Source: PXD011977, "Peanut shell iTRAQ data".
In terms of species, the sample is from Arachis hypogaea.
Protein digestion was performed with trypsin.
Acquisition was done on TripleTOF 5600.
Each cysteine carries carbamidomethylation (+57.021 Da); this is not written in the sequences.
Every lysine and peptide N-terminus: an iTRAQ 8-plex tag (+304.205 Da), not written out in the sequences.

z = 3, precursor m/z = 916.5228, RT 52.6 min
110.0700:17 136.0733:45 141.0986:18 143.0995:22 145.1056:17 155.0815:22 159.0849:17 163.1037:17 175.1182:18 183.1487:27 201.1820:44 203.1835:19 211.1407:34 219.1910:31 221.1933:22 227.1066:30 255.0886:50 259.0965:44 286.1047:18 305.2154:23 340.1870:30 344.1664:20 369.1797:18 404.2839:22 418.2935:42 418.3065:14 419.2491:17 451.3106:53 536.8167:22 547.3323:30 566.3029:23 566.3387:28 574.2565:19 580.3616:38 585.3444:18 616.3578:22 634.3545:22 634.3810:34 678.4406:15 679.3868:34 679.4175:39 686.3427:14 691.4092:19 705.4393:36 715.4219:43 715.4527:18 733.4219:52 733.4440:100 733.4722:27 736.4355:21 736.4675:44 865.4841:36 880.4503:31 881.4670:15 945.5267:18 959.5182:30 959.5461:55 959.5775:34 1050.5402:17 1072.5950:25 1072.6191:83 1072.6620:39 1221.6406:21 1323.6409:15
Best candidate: IESVPELPLVVSDTVEGVEK - 99%
Monoisotopic mass: 2746.5466 Da; Error: +0.0 ppm; Intensity explained: 34%; Bond coverage: 10 of 19; Residues whose order the peaks leave open: P5-E6, P8-V15, E16-G17
Matched peaks: 340.1870 (internal PEL), 418.2935 (b1+), 451.3106 (y1+), 547.3323 (b2+), 580.3616 (y2+), 616.3578 (b3-H2O+), 634.3810 (b3+), 679.4175 (y3+), 705.4393 (a4+), 715.4219 (b4-H2O+), 733.4440 (b4+), 865.4841 (y5+), 959.5461 (b6+), 1072.6191 (b7+)